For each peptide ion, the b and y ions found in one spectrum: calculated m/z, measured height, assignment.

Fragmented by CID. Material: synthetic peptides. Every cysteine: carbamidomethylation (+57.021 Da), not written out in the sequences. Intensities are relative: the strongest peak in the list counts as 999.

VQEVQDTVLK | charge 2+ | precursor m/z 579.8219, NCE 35
931.509 : 999 "y8+"
228.134 : 290 "b2+"
802.467 : 280 "y7+"
703.398 : 230 "y6+"
357.177 : 160 "b3+"
530.288 : 160 "y9++"
899.447 : 150 "b8+"
456.245 : 100 "b4+"
460.313 : 80 "y4+"
1012.531 : 60 "b9+"
260.197 : 50 "y2+"
699.331 : 40 "b6+"
359.265 : 30 "y3+"
466.258 : 20 "y8++"

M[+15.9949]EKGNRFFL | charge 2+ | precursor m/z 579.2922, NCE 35
753.404 : 999 "y6+"
513.745 : 819 "b8++"
441.253 : 549 "y7++"
881.499 : 340 "y7+"
505.775 : 230 "y8++"
440.211 : 140 "b7++"
277.085 : 110 "b2+"
279.170 : 90 "y2+"
426.239 : 90 "y3+"
696.383 : 90 "y5+"
732.346 : 90 "b6+"
366.677 : 70 "b6++"
879.414 : 70 "b7+"
405.180 : 50 "b3+"
462.202 : 50 "b4+"
377.206 : 40 "y6++"
1010.542 : 40 "y8+"
1026.483 : 30 "b8+"

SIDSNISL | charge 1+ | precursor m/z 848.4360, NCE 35
630.309 : 999 "b6+"
717.341 : 240 "b7+"
517.225 : 130 "b5+"
648.320 : 40 "y6+"
316.150 : 20 "b3+"
403.182 : 20 "b4+"
446.261 : 20 "y4+"
533.293 : 20 "y5+"

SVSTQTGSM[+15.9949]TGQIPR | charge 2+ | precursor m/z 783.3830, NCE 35
272.172 : 999 "y2+"
1294.594 : 999 "b13+"
1063.520 : 656 "y10+"
962.472 : 645 "y9+"
690.333 : 583 "y13++"
385.256 : 531 "y3+"
671.383 : 354 "y6+"
570.336 : 323 "y5+"
1181.510 : 323 "b12+"
646.817 : 229 "y12++"
905.451 : 229 "y8+"
818.419 : 166 "y7+"
604.294 : 125 "b6+"
503.246 : 104 "b5+"
513.314 : 104 "y4+"
596.293 : 104 "y11++"
1191.579 : 104 "y11+"
996.430 : 94 "b10+"
895.383 : 73 "b9+"
661.315 : 52 "b7+"
748.347 : 42 "b8+"
1053.452 : 42 "b11+"
1391.647 : 31 "b14+"
1292.626 : 21 "y12+"
1379.658 : 21 "y13+"
274.140 : 10 "b3+"
375.187 : 10 "b4+"
532.264 : 10 "y10++"

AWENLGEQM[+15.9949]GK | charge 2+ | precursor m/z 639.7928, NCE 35
665.292 : 999 "y6+"
614.293 : 460 "b5+"
892.419 : 420 "y8+"
1021.462 : 410 "y9+"
608.271 : 330 "y5+"
258.124 : 230 "b2+"
479.228 : 180 "y4+"
778.376 : 180 "y7+"
511.235 : 90 "y9++"
604.274 : 90 "y10++"
387.166 : 80 "b3+"
351.170 : 70 "y3+"
501.209 : 70 "b4+"
800.357 : 70 "b7+"
1075.451 : 50 "b9+"
671.315 : 40 "b6+"
204.134 : 30 "y2+"
928.416 : 30 "b8+"
1132.473 : 20 "b10+"

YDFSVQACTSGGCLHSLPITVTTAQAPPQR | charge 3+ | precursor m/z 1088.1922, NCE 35
1383.647 : 999 "b26++"
497.283 : 470 "y4+"
1379.764 : 290 "y13+"
1326.155 : 250 "y25++"
969.511 : 230 "y9+"
1262.126 : 190 "y24++"
1375.689 : 170 "y26++"
1348.128 : 160 "b25++"
1226.607 : 150 "y23++"
942.406 : 140 "b17++"
568.320 : 110 "y5+"
767.416 : 110 "y7+"
868.464 : 110 "y8+"
1052.552 : 110 "y20++"
1146.592 : 110 "y22++"
1169.627 : 110 "y11+"
1024.041 : 100 "y19++"
1047.475 : 100 "b19++"
1147.533 : 100 "b21++"
696.379 : 90 "y6+"
971.393 : 60 "b8+"
1068.580 : 60 "y10+"
1419.205 : 60 "y27++"
1883.805 : 60 "b17+"
858.973 : 50 "y16++"
1248.580 : 50 "b23++"
690.386 : 40 "y13++"
885.864 : 40 "b16++"
990.933 : 40 "b18++"
995.531 : 40 "y18++"
1072.440 : 40 "b9+"
1198.057 : 40 "b22++"
1284.099 : 40 "b24++"
740.325 : 30 "b6+"
746.928 : 30 "y14++"
811.362 : 30 "b7+"
915.515 : 30 "y17++"
1544.729 : 30 "b29++"
513.198 : 20 "b4+"
612.266 : 20 "b5+"
1097.998 : 20 "b20++"
1273.515 : 20 "b12+"
1282.711 : 20 "y12+"
1492.848 : 20 "y14+"
1579.880 : 20 "y15+"
426.166 : 10 "b3+"
790.444 : 10 "y15++"
842.348 : 10 "b15++"
1096.068 : 10 "y21++"
1159.472 : 10 "b10+"
1216.494 : 10 "b11+"
1432.173 : 10 "b27++"
1480.699 : 10 "b28++"
1546.630 : 10 "b14+"
1550.253 : 10 "y29++"

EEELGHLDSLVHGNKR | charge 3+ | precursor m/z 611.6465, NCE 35
666.860 : 999 "y12++"
455.764 : 579 "y8++"
787.924 : 340 "y14++"
723.402 : 330 "y13++"
638.349 : 320 "y11++"
569.820 : 300 "y10++"
306.172 : 270 "y5++"
474.278 : 220 "y4+"
513.278 : 180 "y9++"
355.706 : 120 "y6++"
829.910 : 90 "b15++"
680.331 : 80 "b12++"
923.411 : 70 "b8+"
388.135 : 60 "b3+"
562.267 : 60 "b10++"
611.337 : 50 "y5+"
710.406 : 50 "y6+"
175.119 : 40 "y1+"
558.241 : 40 "b5+"
808.384 : 40 "b7+"
823.490 : 40 "y7+"
852.445 : 40 "y15++"
259.092 : 30 "b2+"
505.725 : 30 "b9++"
765.863 : 30 "b14++"
1222.595 : 30 "b11+"
417.257 : 20 "y3+"
462.209 : 20 "b8++"
501.219 : 20 "b4+"
695.299 : 20 "b6+"
910.522 : 20 "y8+"
1123.527 : 20 "b10+"
412.248 : 10 "y7++"
1010.443 : 10 "b9+"
1025.549 : 10 "y9+"

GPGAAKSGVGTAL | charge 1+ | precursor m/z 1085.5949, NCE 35
954.500 : 999 "b12+"
725.394 : 679 "b9+"
883.463 : 430 "b11+"
931.521 : 400 "y11+"
732.425 : 240 "y8+"
782.416 : 230 "b10+"
482.272 : 210 "b6+"
803.462 : 150 "y9+"
569.304 : 130 "b7+"
874.499 : 90 "y10+"
354.177 : 80 "b5+"
626.326 : 80 "b8+"
1028.573 : 30 "y12+"
604.330 : 20 "y7+"

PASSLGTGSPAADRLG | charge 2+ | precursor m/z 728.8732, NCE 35
1001.501 : 999 "y11+"
699.378 : 629 "y7+"
843.432 : 519 "y9+"
944.480 : 300 "y10+"
786.410 : 220 "y8+"
1114.585 : 140 "y12+"
634.815 : 130 "b14++"
691.357 : 130 "b15++"
1288.649 : 130 "y14+"
345.224 : 100 "y3+"
456.245 : 100 "b5+"
460.251 : 90 "y4+"
531.289 : 90 "y5+"
1201.617 : 90 "y13+"
1112.522 : 70 "b13+"
256.129 : 60 "b3+"
758.368 : 60 "b9+"
343.161 : 50 "b4+"
614.314 : 50 "b7+"
926.458 : 50 "b11+"
644.828 : 40 "y14++"
671.336 : 40 "b8+"
602.326 : 30 "y6+"
393.709 : 20 "y8++"
513.267 : 20 "b6+"
997.495 : 20 "b12+"
1359.686 : 20 "y15+"
501.254 : 10 "y11++"
557.796 : 10 "y12++"
680.347 : 10 "y15++"

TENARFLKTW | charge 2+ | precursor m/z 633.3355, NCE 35
531.291 : 999 "b9++"
960.526 : 739 "b8+"
832.431 : 290 "b7+"
306.145 : 270 "y2+"
518.290 : 160 "y8++"
434.240 : 90 "y3+"
480.767 : 60 "b8++"
205.097 : 50 "y1+"
416.178 : 50 "b4+"
572.279 : 50 "b5+"
1035.573 : 50 "y8+"
719.347 : 40 "b6+"
231.098 : 30 "b2+"
850.493 : 30 "y6+"
547.324 : 20 "y4+"
582.812 : 20 "y9++"
694.392 : 20 "y5+"
921.531 : 20 "y7+"
1061.574 : 20 "b9+"
416.719 : 10 "b7++"

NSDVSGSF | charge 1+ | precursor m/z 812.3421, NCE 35
647.263 : 999 "b7+"
416.178 : 460 "b4+"
611.267 : 320 "y6+"
503.210 : 310 "b5+"
560.231 : 250 "b6+"
317.109 : 240 "b3+"
496.240 : 160 "y5+"
397.172 : 110 "y4+"
698.299 : 60 "y7+"
253.118 : 10 "y2+"
310.140 : 10 "y3+"

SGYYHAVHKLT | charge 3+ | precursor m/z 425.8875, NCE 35
566.301 : 999 "y9++"
578.799 : 729 "b10++"
484.769 : 549 "y8++"
594.812 : 519 "y10++"
522.257 : 310 "b9++"
403.238 : 220 "y7++"
498.303 : 150 "y4+"
145.061 : 90 "b2+"
334.708 : 80 "y6++"
308.124 : 70 "b3+"
597.372 : 70 "y5+"
389.680 : 60 "b7++"
668.409 : 60 "y6+"
299.190 : 40 "y5++"
304.627 : 40 "b5++"
361.245 : 40 "y3+"
608.246 : 40 "b5+"
233.150 : 30 "y2+"
249.655 : 30 "y4++"
340.145 : 20 "b6++"
471.187 : 20 "b4+"
679.283 : 20 "b6+"
778.352 : 10 "b7+"
805.468 : 10 "y7+"